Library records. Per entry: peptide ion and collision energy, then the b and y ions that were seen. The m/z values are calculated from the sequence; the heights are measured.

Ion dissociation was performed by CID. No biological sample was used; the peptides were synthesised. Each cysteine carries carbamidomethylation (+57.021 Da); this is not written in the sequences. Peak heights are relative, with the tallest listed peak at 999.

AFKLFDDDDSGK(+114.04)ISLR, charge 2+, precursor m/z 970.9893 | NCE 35
  288.203   20 = y2
  347.208   50 = b3
  375.235   270 = y3
  460.292   450 = b4
  476.724   30 = b8 2+
  488.319   290 = y4
  495.272   10 = y8 2+
  577.754   10 = b10 2+
  606.264   20 = b11 2+
  607.360   270 = b5
  610.299   10 = y10 2+
  667.813   10 = y11 2+
  722.387   529 = b6
  730.457   90 = y5
  741.347   40 = y12 2+
  787.478   240 = y6
  797.889   90 = y13 2+
  837.414   240 = b7
  861.936   500 = y14 2+
  874.510   969 = y7
  883.933   10 = b15 2+
  935.471   80 = y15 2+
  952.441   220 = b8
  989.537   519 = y8
  1067.468   370 = b9
  1104.564   549 = y9
  1154.500   50 = b10
  1211.521   30 = b11
  1219.591   999 = y10
  1334.618   779 = y11
  1453.659   140 = b12
  1481.687   969 = y12
  1566.743   210 = b13
  1594.771   480 = y13
  1653.776   30 = b14
  1766.859   60 = b15

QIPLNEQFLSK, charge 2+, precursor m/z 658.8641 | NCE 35
  234.145   10 = y2
  242.150   90 = b2
  494.297   20 = y4
  538.293   999 = y9 2+
  622.356   30 = y5
  751.398   30 = y6
  865.441   40 = y7
  1075.578   559 = y9

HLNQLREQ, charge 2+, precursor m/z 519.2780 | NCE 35
  251.150   500 = b2
  365.193   20 = b3
  381.722   50 = b6 2+
  432.220   120 = y3
  446.243   130 = b7 2+
  450.749   20 = y7 2+
  493.252   50 = b4
  545.304   80 = y4
  606.336   50 = b5
  673.363   130 = y5
  762.437   30 = b6
  787.406   999 = y6
  891.480   20 = b7
  900.490   210 = y7

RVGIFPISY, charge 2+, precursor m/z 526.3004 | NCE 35
  182.081   420 = y1
  256.177   10 = b2
  269.113   849 = y2
  313.198   20 = b3
  335.705   60 = b6 2+
  382.197   40 = y3
  392.247   60 = b7 2+
  426.282   460 = b4
  435.763   549 = b8 2+
  479.250   639 = y4
  573.351   679 = b5
  626.318   280 = y5
  783.488   999 = b7
  796.424   60 = y7
  870.520   659 = b8

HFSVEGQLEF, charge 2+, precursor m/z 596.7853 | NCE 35
  285.135   20 = b2
  295.129   70 = y2
  329.153   10 = b6 2+
  393.182   30 = b7 2+
  408.213   100 = y3
  449.725   200 = b8 2+
  471.235   50 = b4
  514.246   999 = b9 2+
  536.271   20 = y4
  657.299   30 = b6
  722.336   50 = y6
  785.358   190 = b7
  898.442   280 = b8
  1027.484   260 = b9

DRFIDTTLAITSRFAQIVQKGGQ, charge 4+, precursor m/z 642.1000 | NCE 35
  261.119   20 = y3
  308.674   40 = y6 2+
  365.216   40 = y7 2+
  389.214   70 = y4
  425.209   20 = b7 2+
  429.246   50 = y8 2+
  464.764   30 = y9 2+
  473.928   40 = y13 3+
  481.751   50 = b8 2+
  497.604   30 = b13 3+
  511.623   70 = y14 3+
  517.273   729 = y5
  532.288   10 = b4
  535.302   20 = y15 3+
  538.298   20 = y10 2+
  546.626   40 = b14 3+
  570.305   360 = b15 3+
  572.997   20 = y16 3+
  573.811   180 = b10 2+
  606.679   30 = y17 3+
  612.992   290 = b16 3+
  616.341   490 = y6
  624.335   300 = b11 2+
  650.686   460 = b17 3+
  659.865   200 = y12 2+
  667.851   10 = b12 2+
  678.704   10 = y19 3+
  683.709   809 = b18 3+
  710.389   549 = y13 2+
  726.395   20 = b19 3+
  729.425   120 = y7
  745.902   150 = b13 2+
  748.362   20 = b6
  766.931   340 = y14 2+
  769.094   100 = b20 3+
  788.101   50 = b21 3+
  802.449   260 = y15 2+
  819.436   210 = b14 2+
  849.410   70 = b7
  854.954   270 = b15 2+
  857.484   40 = y8
  858.991   30 = y16 2+
  918.984   999 = b16 2+
  962.494   40 = b8
  975.526   380 = b17 2+
  1025.060   80 = b18 2+
  1033.531   90 = b9
  1089.089   40 = b19 2+

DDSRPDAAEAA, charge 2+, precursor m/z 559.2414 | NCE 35
  161.092   10 = y2
  290.135   20 = y3
  414.678   20 = b8 2+
  474.194   30 = b4
  479.199   70 = b9 2+
  514.718   999 = b10 2+
  644.289   20 = y7
  757.311   30 = b7
  828.348   60 = b8
  957.391   190 = b9

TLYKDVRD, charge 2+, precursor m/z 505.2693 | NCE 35
  215.139   70 = b2
  290.146   20 = y2
  378.202   50 = b3
  389.214   999 = y3
  398.203   440 = y6 2+
  438.751   80 = b7 2+
  454.745   60 = y7 2+
  621.324   599 = b5
  632.336   150 = y5
  720.393   20 = b6
  795.400   300 = y6

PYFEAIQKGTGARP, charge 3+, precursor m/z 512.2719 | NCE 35
  261.123   100 = b2
  343.209   20 = y3
  400.230   60 = y4
  408.192   60 = b3
  464.272   40 = y9 2+
  489.258   10 = b8 2+
  499.791   80 = y10 2+
  501.278   60 = y5
  537.234   30 = b4
  558.299   150 = y6
  564.312   130 = y11 2+
  568.293   150 = b10 2+
  608.271   40 = b5
  637.846   999 = y12 2+
  686.394   60 = y7
  710.373   50 = b13 2+
  719.378   370 = y13 2+
  721.356   50 = b6
  814.453   10 = y8
  849.414   30 = b7